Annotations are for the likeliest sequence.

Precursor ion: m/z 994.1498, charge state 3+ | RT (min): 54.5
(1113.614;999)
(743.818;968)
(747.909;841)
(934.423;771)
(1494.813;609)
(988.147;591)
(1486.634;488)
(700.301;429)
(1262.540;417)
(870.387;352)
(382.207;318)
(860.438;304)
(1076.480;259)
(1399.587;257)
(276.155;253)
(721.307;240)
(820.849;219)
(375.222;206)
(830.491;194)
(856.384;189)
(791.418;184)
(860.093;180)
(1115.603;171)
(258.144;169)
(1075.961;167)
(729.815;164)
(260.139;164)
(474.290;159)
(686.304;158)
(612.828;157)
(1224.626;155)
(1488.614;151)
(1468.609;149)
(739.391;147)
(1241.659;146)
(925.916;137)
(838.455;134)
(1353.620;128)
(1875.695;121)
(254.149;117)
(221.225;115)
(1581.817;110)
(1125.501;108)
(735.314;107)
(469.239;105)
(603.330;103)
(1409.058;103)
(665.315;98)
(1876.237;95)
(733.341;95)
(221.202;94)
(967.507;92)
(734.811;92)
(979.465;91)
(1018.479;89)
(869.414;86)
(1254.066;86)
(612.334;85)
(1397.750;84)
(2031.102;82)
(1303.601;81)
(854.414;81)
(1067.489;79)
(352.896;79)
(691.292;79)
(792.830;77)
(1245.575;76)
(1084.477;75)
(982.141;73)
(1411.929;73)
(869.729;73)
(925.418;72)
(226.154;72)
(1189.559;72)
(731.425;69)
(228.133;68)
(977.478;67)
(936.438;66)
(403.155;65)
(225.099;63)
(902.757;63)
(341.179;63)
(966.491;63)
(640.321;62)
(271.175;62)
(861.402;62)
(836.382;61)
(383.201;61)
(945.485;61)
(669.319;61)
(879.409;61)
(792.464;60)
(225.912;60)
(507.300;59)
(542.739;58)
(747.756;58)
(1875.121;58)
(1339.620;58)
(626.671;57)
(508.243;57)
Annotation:
- y_2 +EK, 276.155
- y_3 +V, 375.222
- y_4 +V, 474.290
- y_5 +E, 603.330
- y_6 +K, 731.425
- y_7 +V, 830.491
- y_10 +PAD, 1113.614
- y_11 +Q, 1241.659
- y_13 +GV, 1397.750
- y_14 +P, 1494.813
- y_14²⁺, 747.909
- y_15 +S, 1581.817
- y_15²⁺, 791.418
- y_23³⁺, 860.093
- b_3 +TWD, 403.155
- b_10, 1262.540
- b_11 +H, 1399.587
- b_11²⁺, 700.301
- b_12 +S, 1486.634
- b_12²⁺, 743.818
- b_14²⁺ +PG, 820.849
- b_15²⁺ +V, 870.387
- b_16²⁺ +Q, 934.423
- b_18²⁺ +PA, 1018.479
- b_19²⁺ +D, 1075.961
- b_20²⁺ +V, 1125.501
- b_21²⁺ +K, 1189.559
- b_22²⁺ +E, 1254.066
- b_23²⁺ +V, 1303.601
- y_2-H2O, 258.144
- y_11-NH3, 1224.626
- y_11-H2O²⁺, 612.334
- y_11-NH3²⁺, 612.828
- y_14-NH3²⁺, 739.391
- y_18-NH3²⁺, 966.491
- b_6-H2O, 856.384
- b_11-H2O²⁺, 691.292
- b_12-H2O, 1468.609
- b_12-H2O²⁺, 734.811
- b_12-NH3²⁺, 735.314
- b_15-H2O²⁺, 861.402
- b_16-H2O²⁺, 925.418
- b_16-NH3²⁺, 925.916
- b_22-NH3²⁺, 1245.575
- a_2, 260.139
- parent-H2O³⁺, 988.147
- internal-HS, 225.099
- internal-VQ, 228.133
- internal-PGV, 254.149
- internal-SPGV, 341.179
- internal-PGVQ, 382.207
Interpretation: TWDWRETGTEHSPGVQPADVKEVVEK
Confidence: 0.99
Modifications: none
Error: -2.9 ppm
Matched intensity: 71%
Cleavages seen: 15 of 25
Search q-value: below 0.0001
Organism: Homo sapiens

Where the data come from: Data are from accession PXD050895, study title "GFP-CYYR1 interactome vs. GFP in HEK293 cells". The sample comes from Homo sapiens. Sample conditions: strain: HEK293; material: cell lysate; extract: GFP-Trap affinity pull-down. enzyme=trypsin. The spectra come from Q Exactive HF-X, and fragmentation was by HCD.